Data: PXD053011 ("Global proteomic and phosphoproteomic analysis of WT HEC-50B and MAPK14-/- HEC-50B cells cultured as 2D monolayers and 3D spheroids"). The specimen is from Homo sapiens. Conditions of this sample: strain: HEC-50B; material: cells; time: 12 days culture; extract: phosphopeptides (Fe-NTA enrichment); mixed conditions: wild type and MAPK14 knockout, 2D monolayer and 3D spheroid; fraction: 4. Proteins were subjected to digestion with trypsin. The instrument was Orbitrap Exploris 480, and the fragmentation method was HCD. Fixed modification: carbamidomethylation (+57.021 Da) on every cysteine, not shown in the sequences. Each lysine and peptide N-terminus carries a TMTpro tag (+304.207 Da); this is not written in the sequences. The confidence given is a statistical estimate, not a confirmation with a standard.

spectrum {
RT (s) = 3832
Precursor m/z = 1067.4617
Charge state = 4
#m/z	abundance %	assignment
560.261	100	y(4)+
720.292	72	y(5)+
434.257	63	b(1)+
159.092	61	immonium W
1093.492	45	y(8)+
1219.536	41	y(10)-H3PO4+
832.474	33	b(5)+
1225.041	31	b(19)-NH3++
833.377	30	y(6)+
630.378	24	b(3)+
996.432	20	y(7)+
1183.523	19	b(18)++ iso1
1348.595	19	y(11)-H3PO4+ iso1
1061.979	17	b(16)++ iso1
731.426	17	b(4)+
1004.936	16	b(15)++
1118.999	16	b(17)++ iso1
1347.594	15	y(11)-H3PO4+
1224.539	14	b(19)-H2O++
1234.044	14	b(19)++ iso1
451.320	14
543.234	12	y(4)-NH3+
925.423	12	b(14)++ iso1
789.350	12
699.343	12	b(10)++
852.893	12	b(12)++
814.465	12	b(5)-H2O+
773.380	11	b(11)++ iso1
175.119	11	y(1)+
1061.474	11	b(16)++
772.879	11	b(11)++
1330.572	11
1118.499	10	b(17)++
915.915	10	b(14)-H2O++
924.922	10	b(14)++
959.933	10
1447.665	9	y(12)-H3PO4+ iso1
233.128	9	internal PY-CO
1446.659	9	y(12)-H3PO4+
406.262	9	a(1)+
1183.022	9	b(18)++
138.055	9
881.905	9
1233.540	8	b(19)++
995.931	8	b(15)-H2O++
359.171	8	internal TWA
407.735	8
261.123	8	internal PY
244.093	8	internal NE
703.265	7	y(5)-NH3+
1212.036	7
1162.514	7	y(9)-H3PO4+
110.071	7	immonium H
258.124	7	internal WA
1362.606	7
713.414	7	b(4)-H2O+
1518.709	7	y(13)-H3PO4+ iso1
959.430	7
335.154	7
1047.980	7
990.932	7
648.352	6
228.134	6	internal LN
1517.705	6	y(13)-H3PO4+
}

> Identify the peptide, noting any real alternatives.
EPVTTPCGHNFCGSCLNETWAVQGS[Phospho]PYLCPQCR
ID confidence: high

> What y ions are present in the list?
y1, y4, y5, y6, y7 and y8.

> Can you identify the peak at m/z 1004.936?
The peak at m/z 1004.936 is assigned to b(15)++, which represents the first 15 residues (EPVTTPCGHNFCGSC), charge 2+.